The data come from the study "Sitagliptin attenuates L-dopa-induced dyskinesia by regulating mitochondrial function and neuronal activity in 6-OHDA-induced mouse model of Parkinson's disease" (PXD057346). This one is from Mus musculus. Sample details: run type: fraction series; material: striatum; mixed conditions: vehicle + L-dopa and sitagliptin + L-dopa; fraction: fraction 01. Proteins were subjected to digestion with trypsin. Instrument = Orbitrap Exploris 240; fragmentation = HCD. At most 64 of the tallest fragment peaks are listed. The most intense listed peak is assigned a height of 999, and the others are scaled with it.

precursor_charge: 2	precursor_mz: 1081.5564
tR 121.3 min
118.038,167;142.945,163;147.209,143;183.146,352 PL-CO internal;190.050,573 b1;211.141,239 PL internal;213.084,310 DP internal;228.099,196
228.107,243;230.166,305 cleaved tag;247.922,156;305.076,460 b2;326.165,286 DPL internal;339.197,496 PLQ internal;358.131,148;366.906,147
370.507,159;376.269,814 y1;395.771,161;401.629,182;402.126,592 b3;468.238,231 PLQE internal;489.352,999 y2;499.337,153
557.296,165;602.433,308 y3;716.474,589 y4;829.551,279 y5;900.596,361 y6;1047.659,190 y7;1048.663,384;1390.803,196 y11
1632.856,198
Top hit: (ac)-M(ox)DPLQEANGTFALNLLK(tmt) (confidence 99%)
Modifications: acetylation on the N-terminus, oxidation on M1 and a TMT 6/10/11-plex tag on K17
Calculated monoisotopic mass: 2161.1292 Da
Mass error: -14.3 ppm
Observed mass: 2161.098 Da
Stretches of unproven order: L4-E6, A7-T10